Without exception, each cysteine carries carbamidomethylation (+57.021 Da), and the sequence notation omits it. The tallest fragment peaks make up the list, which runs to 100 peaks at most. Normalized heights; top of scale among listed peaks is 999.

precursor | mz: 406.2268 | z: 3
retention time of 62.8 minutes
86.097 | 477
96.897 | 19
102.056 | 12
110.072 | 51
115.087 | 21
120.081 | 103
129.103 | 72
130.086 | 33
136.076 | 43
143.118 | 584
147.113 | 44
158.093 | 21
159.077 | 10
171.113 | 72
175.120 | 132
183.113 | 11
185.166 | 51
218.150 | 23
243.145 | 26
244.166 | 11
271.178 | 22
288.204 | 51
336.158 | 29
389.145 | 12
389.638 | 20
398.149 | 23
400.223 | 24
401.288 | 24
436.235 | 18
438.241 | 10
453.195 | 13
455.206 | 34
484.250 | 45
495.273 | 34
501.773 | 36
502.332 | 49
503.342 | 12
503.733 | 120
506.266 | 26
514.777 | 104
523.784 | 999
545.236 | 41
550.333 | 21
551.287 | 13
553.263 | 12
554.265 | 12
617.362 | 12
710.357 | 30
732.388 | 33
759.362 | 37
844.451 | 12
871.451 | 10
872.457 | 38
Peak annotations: 175.120 = y1, 288.204 = y2, 401.288 = y3, 502.332 = y4, 617.362 = y5, 732.388 = y6, 495.273 = y8^2+, 523.784 = y9^2+, 171.113 = b2, 243.145 = b5^2+, 158.093 = y1-NH3, 271.178 = y2-NH3, 436.235 = y7-NH3^2+, 514.777 = y9-H2O^2+, 143.118 = a2, 400.223 = parent-H2O^3+, 159.077 = int(GT), 86.097 = imm. L/I
Candidates, best first:
1. GLGTRDN(deam)TLIR [99%]
Modifications: deamidation on N7
Precursor error: +1.2 ppm
Explained intensity: 71%
Backbone bonds with an ion: 8 of 10
Order not shown by the fragments: G1-L2, T4-R5

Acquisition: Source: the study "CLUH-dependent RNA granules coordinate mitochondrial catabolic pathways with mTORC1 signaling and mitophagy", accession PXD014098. Sample organism: Mus musculus. Experimental condition: material: primary hepatocytes; genotype: liver-specific Cluh knockout. Digestion protease: trypsin. Spectra were recorded on Q Exactive using HCD fragmentation.